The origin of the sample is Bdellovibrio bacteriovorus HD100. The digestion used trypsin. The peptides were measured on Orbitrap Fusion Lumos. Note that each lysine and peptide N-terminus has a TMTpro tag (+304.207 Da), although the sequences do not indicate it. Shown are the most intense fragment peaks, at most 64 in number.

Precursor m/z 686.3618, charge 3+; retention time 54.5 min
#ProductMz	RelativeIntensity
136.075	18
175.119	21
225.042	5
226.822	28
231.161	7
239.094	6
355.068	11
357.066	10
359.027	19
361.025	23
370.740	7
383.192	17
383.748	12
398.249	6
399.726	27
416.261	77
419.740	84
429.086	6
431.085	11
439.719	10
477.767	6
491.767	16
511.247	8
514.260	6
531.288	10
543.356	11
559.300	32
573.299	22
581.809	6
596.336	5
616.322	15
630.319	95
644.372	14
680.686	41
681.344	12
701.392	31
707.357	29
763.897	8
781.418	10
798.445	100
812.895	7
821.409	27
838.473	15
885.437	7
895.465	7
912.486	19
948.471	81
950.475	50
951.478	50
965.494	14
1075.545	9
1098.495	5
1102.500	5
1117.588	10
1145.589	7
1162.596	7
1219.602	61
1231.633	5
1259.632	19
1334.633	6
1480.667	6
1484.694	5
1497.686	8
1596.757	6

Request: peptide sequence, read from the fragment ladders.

Precursor m/z 686.3618 at 3+ works out to 2056.064 Da neutral mass.

The y series goes from the C-terminus, and its starting value is water plus a proton (19.018):
y1 175.119: +156.101 = R
y3 416.261: +241.142 = tentatively L/I + Q, order unknown
y4 531.288: +115.027 = D
y5 644.372: +113.084 = L/I
y6 701.392: +57.020 = G
y7 798.445: +97.053 = P
y8 912.486: +114.041 = N
y9 1075.545: +163.059 = Y
y11 1219.602: +144.057 = tentatively G + S, order unknown
y12 1334.633: +115.031 = D
y13 1497.686: +163.053 = Y
y14 1596.757: +99.071 = V
Between the last y ion and the whole peptide (MH+): 460.31 = R with the terminal +304.21

Start at 1.007 (a proton) and follow the b series from the N-terminus:
b? 838.473: +837.466 = an unread stretch
b? 1145.589: +307.116 = an unread stretch
b? 1259.632: +114.043 = N

Result: RVYD<gap 144.057>YNPGLD<gap 241.142>R, incomplete where a mass is shown. Read L as L or I.

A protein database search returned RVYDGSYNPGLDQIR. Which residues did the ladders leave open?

144.057 = GS (calculated 144.053)
241.142 = QI (calculated 241.143)
The peptide's calculated mass is 2056.066 Da.

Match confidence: secure
Peak identities: imm. Y at 136.075; y(1) at 175.119; b(1)²⁺ at 231.161; int PGLD at 383.192; y(3)-H2O at 398.249; y(7)²⁺ at 399.726; y(3) at 416.261; b(4)²⁺ at 419.740; b(6)²⁺ at 491.767; int PGLDQ at 511.247; y(4)-NH3 at 514.260; y(4) at 531.288; b(2)-NH3 at 543.356; b(7)²⁺ at 573.299; b(8)²⁺ at 630.319; y(5) at 644.372; parent-NH3³⁺ at 680.686; y(6) at 701.392; b(10)²⁺ at 707.357; b(11)²⁺ at 763.897; y(7)-NH3 at 781.418; y(7) at 798.445; b(12)-NH3²⁺ at 812.895; b(12)²⁺ at 821.409; b(4) at 838.473; b(13)²⁺ at 885.437; y(8)-NH3 at 895.465; y(8) at 912.486; b(6)-NH3 at 965.494; y(9) at 1075.545; a(7) at 1117.588; b(7) at 1145.589; y(11) at 1219.602; a(8) at 1231.633; b(8) at 1259.632; y(12) at 1334.633; y(13)-NH3 at 1480.667; y(13) at 1497.686; y(14) at 1596.757